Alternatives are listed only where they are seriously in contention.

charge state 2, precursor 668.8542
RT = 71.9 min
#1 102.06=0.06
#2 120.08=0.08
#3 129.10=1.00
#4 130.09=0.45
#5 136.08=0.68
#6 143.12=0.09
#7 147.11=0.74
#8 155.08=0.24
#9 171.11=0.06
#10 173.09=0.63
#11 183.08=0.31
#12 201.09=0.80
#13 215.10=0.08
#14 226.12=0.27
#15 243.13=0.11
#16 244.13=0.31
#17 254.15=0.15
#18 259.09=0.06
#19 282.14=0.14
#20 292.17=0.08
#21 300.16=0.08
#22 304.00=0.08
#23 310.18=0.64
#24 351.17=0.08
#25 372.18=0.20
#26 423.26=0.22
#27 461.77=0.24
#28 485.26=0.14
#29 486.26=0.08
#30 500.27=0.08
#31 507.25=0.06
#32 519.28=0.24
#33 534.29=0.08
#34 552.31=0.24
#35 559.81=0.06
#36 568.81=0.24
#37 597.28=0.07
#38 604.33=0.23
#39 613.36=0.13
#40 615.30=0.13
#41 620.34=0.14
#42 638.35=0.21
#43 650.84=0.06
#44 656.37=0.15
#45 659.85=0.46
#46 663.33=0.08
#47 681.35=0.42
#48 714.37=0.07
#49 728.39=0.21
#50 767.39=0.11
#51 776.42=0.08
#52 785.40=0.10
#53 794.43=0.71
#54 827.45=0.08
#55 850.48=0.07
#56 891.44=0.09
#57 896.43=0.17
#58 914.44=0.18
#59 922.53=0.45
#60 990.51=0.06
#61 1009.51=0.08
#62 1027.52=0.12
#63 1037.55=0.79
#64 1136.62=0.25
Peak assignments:
102.06  a1
129.10  y1-H2O
130.09  y1-NH3
136.08  immonium Y
143.12  AV-CO internal
147.11  y1
171.11  AV internal
173.09  a2
183.08  b2-H2O
201.09  b2
215.10  VD internal
243.13  LE internal
244.13  DK internal
259.09  EE internal
282.14  b3-H2O
292.17  y2-H2O
300.16  b3
310.18  y2
372.18  LEE internal
423.26  y3
461.77  y7++
485.26  LEEL internal
486.26  DKLE internal
500.27  KLEE internal
519.28  y8++
534.29  y4-H2O
552.31  y4
559.81  y9-H2O++
568.81  y9++
604.33  y10++
638.35  b6-H2O
656.37  b6
659.85  prec-H2O++
681.35  y5
767.39  b7-H2O
776.42  y6-H2O
785.40  b7
794.43  y6
896.43  b8-H2O
914.44  b8
922.53  y7
1009.51  b9-H2O
1027.52  b9
1037.55  y8
1136.62  y9
Hits: {"EAVDKLEELYK": 0.99}
Mods: none
Calculated mass: 1335.6922 Da
Mass error: +1.2 ppm
Share of listed intensity explained: 86%
Protein: Fumarate reductase flavoprotein subunit (frdA, A0AAI8MPC7)
Position in protein: 491-501
Species: Helicobacter cinaedi
Stretches of unproven order: none

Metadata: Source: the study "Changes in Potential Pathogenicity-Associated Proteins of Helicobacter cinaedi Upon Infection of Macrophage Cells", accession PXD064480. Taxonomy: Helicobacter cinaedi CCUG 18818 = ATCC BAA-847. Sample details: strain: ATCC BAA-847. The peptides result from digestion with trypsin. Data were collected on Q Exactive HF.